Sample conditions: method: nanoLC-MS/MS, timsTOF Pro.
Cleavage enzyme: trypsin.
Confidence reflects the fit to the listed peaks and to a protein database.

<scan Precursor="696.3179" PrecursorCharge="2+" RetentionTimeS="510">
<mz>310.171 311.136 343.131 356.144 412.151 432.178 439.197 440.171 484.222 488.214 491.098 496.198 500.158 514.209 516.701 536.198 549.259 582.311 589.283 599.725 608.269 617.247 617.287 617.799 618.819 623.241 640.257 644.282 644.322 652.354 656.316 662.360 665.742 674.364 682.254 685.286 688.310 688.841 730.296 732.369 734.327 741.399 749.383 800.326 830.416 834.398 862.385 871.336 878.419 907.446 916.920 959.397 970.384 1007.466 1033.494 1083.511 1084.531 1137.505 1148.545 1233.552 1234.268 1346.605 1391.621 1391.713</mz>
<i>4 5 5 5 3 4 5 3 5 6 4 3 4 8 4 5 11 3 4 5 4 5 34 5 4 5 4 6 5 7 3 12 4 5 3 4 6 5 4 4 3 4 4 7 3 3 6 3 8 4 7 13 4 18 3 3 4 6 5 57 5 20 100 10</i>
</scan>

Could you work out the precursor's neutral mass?
The expression (m/z − 1.00728) × 2 evaluates to 1390.621 Da.

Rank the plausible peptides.
(+57.02)-TPEEESIDWTK
Match confidence: highly likely, 90%

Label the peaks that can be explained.
549.26 is y4 | 662.36 is y5 | 749.38 is y6 | 878.42 is y7 | 1007.47 is y8 | 1233.55 is y10 | 617.29 is y10^2 | 514.21 is b4 | 730.30 is b6 | 732.37 is y6-NH3 | 608.27 is y10-H2O^2 | 496.20 is b4-H2O | 1391.62 is prec | 356.14 is PEE internal

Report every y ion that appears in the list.
y4, y5, y6, y7, y8 and y10.

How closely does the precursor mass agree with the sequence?
The m/z should be 696.3199 in theory, so the error is -2.9 ppm.

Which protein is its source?
Vesicular integral-membrane protein VIP36 (Lman2, Q9DBH5), residues 283 to 293.